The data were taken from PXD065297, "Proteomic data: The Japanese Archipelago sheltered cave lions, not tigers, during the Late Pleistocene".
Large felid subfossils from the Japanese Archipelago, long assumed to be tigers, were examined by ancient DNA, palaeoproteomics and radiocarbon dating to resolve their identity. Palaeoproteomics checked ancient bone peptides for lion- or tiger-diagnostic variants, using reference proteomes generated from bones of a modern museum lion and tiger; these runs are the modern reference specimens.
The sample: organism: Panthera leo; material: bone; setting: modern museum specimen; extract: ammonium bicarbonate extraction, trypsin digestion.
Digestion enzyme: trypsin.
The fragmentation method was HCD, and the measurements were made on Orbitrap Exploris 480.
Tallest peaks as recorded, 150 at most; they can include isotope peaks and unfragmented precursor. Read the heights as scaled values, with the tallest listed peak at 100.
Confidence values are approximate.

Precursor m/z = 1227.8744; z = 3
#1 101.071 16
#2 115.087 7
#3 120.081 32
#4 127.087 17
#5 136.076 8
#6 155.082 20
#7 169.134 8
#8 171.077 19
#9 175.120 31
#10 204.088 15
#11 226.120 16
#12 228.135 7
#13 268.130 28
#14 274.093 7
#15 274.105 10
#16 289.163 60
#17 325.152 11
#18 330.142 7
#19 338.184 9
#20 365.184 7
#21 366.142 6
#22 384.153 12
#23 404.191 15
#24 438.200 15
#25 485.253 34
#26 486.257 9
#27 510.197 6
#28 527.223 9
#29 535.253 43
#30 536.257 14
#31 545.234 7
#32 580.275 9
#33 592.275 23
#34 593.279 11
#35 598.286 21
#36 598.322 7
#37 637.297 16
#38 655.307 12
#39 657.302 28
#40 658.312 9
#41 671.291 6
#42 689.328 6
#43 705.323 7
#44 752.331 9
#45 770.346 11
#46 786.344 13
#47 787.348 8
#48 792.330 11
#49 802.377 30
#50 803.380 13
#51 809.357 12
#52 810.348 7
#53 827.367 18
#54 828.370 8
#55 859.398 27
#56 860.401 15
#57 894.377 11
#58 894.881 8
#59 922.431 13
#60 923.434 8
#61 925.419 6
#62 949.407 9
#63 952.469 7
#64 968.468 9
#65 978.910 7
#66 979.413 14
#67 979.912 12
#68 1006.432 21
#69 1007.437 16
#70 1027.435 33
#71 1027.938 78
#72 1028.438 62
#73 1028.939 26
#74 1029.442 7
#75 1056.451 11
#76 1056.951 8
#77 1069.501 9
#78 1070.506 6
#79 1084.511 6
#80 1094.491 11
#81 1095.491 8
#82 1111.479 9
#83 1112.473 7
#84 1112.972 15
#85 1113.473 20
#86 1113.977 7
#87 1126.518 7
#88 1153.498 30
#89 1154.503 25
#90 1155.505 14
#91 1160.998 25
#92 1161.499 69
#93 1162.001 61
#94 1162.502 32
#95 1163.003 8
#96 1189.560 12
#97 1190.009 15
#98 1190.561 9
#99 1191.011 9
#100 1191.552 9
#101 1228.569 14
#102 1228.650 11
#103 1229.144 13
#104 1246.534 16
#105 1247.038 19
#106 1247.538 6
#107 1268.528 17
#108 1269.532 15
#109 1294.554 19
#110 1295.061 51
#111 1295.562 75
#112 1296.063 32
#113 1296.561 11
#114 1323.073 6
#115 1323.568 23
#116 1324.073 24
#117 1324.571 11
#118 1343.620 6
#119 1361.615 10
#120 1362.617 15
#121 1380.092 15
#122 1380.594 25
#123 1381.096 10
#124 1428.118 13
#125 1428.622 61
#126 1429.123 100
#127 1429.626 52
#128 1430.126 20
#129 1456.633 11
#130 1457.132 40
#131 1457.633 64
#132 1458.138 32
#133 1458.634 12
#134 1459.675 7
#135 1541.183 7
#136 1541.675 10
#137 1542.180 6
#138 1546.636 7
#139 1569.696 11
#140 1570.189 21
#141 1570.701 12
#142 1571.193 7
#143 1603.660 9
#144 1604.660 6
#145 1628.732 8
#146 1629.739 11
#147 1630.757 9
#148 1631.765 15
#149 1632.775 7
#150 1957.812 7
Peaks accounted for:
1027.938: y19++ isotope
1295.562: y25++ 2nd isotope
1161.499: y22++ isotope
1028.438: y19++ 2nd isotope
1162.001: y22++ 2nd isotope
1295.061: y25++ isotope
535.253: internal PP(+15.99)GP(+15.99)PG
485.253: y3
1027.435: y19++
1162.502: y22++ 3rd isotope
120.081: imm F
1296.063: y25++ 3rd isotope
175.120: y1
1153.498: y9
657.302: y5
268.130: internal GPP(+15.99)
1028.939: y19++ 3rd isotope
1160.998: y22++
1154.503: y9 isotope
1006.432: y8
1294.554: y25++
827.367: b10
1268.528: y10
101.071: imm Q
226.120: internal GPA
1007.437: y8 isotope
1269.532: y10 isotope
438.200: internal P(+15.99)GP(+15.99)PG
1362.617: b16 isotope
1155.505: y9 2nd isotope
536.257: internal PP(+15.99)GP(+15.99)PG isotope
979.413: y18++ isotope
786.344: y6
1428.118: y28++
809.357: b10-H2O
979.912: y18++ 2nd isotope
1629.739: b19 isotope
1094.491: b13
325.152: internal GPP(+15.99)G
1456.633: y29++
770.346: b9
1361.615: b16
658.312: y5 isotope
752.331: b9-H2O
949.407: y7
527.223: b6-H2O
338.184: y2
486.257: y3 isotope
1628.732: b19
1095.491: b13 isotope
787.348: y6 isotope
828.370: b10 isotope
136.076: imm Y
330.142: b4
978.910: y18++
810.348: b10-NH3
545.234: b6
365.184: internal P(+15.99)PGP
1323.073: y26++
Candidates, best first:
1. GSQGSQGPAGPP(+15.99)GP(+15.99)PGPP(+15.99)GPP(+15.99)GPSGGGYDFGYEGDFYR (outside chance)
2. GSQGSQGPAGPP(+15.99)GPP(+15.99)GP(+15.99)PGPP(+15.99)GPSGGGYDFGYEGDFYR (outside chance)